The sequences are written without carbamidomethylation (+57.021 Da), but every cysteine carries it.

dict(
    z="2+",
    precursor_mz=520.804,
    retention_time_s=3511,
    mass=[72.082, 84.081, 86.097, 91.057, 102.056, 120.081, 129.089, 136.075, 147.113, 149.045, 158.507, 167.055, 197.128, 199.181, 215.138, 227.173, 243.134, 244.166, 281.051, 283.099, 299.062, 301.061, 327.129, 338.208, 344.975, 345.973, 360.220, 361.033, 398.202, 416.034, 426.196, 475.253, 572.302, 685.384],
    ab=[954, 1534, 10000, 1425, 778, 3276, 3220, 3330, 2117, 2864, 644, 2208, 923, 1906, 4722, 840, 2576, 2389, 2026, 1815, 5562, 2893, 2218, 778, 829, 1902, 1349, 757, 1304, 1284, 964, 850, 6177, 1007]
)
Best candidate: ELILPDNVK (prob. 99%)
Modifications: none
Calculated monoisotopic mass: 1039.5914 Da
Bond coverage: 6 of 8
Organism: Streptococcus pneumoniae
Neutral mass: 1039.593 Da
Order taken from the database: E1-L2, N7-V8
Assignments: y1 (147.113), y3 (360.220), y4 (475.253), y5 (572.302), y6 (685.384), b2 (243.134), b3-H2O (338.208), a1 (102.056), a2 (215.138), internal PDN (327.129), internal PDNV (426.196), immonium V (72.082), immonium K-NH3 (84.081), immonium L/I (86.097)

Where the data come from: The study's record names Streptococcus pneumoniae TIGR4 and Streptococcus pneumoniae D39. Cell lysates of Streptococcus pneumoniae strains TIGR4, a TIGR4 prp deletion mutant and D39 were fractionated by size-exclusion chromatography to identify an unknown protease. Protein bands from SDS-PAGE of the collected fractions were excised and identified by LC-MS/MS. Recorded for this sample: strain: TIGR4; genotype: wild type; material: cell lysate; extract: size-exclusion fractions 4-5, >10 kDa, SDS-PAGE band. Peptides were generated by digestion with trypsin. The instrument in this experiment was Q Exactive HF.